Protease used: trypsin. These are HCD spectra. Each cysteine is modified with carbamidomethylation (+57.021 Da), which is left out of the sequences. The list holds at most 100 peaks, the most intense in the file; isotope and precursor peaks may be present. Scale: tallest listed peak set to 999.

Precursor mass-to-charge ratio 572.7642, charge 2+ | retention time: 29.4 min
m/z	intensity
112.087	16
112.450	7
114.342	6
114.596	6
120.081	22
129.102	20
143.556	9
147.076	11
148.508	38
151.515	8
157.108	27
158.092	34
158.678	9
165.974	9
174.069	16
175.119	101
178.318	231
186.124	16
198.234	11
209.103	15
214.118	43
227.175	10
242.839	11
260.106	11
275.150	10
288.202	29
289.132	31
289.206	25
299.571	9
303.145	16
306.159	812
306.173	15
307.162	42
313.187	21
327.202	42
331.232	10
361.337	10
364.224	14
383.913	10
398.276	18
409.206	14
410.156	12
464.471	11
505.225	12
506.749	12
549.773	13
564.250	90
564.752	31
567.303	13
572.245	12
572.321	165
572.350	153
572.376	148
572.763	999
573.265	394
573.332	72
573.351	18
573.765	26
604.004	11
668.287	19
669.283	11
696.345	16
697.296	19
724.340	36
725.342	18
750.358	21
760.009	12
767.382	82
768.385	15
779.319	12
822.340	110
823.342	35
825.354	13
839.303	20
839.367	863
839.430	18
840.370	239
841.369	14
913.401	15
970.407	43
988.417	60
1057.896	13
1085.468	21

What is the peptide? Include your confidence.
RYQFEDMR - very high

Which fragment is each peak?
* 175.119 = y1
* 306.159 = y2
* 697.296 = y5
* 825.354 = y6
* 988.417 = y7
* 724.340 = b5
* 839.367 = b6
* 970.407 = b7
* 157.108 = y1-18
* 158.092 = y1-17
* 289.132 = y2-17
* 303.145 = b2-17
* 822.340 = b6-17
* 696.345 = a5
* 564.250 = prec-17^2
* 572.763 = prec^2
* 112.087 = imm. R-17
* 120.081 = imm. F
* 307.162 = y2+i
* 564.752 = prec-17^2+i
* 573.265 = prec^2+i
* 573.765 = prec^2+2i
* 725.342 = b5+i
* 823.342 = b6-17+i
* 840.370 = b6+i
* 841.369 = b6+2i

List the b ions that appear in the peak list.
b5, b6 and b7.

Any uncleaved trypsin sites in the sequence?
Uncut after R1; total 1.

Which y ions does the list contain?
y1, y2, y5, y6 and y7.

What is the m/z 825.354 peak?
m/z 825.354 is identified as y6, representing the last 6 residues (QFEDMR), charge 1+.